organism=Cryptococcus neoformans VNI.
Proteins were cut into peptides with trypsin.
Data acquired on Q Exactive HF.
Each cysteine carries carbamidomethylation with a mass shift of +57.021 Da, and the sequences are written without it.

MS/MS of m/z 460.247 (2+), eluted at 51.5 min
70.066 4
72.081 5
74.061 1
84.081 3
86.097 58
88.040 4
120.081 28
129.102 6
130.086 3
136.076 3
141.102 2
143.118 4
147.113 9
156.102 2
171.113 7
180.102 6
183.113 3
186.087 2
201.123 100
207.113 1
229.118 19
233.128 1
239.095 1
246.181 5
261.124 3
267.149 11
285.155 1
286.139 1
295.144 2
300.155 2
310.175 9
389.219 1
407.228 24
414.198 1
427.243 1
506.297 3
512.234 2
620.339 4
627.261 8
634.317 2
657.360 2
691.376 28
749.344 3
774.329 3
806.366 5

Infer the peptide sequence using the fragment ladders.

Precursor neutral mass is 918.479 Da (m/z 460.247, charge state 2+).

The y-ion series, read from the C-terminus, with a start of 19.018 (water plus a proton):
y1 147.113: +128.095 = K
y2 310.175: +163.062 = Y
y3 407.228: +97.053 = P
y4 506.297: +99.069 = V
y5 620.339: +114.042 = N
y6 691.376: +71.037 = A
Remaining mass between the last y ion and MH+: 228.11 = maybe D + L/I, or E + V, or M + P; order not shown

b series (read from the N-terminus; start 1.007, a proton):
b2 229.118: +228.111 = maybe D + L/I, or E + V, or M + P; order not shown
b3 300.155: +71.037 = A
b4 414.198: +114.043 = N

What the steps support is [228.111]ANVPYK; they leave the rest open.

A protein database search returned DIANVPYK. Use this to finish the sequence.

The gap of 228.111 is DI, calculated 228.111.
The peptide's calculated mass is 918.481 Da.

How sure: confident, 99%
Interpreted peaks: a2 at 201.123 | Imm-L/I at 86.097 | y6 at 691.376 | y3 at 407.228 | b2 at 229.118 | y1 at 147.113 | y2 at 310.175 | y1-H2O at 129.102 | Imm-V at 72.081 | Imm-P at 70.066 | y5 at 620.339 | a1 at 88.040 | Imm-K-NH3 at 84.081 | Imm-Y at 136.076 | y4 at 506.297 | y1-NH3 at 130.086 | PY internal at 261.124 | AN internal at 186.087 | b3 at 300.155 | y3-H2O at 389.219 | PY-CO internal at 233.128 | b4 at 414.198 | ANV internal at 285.155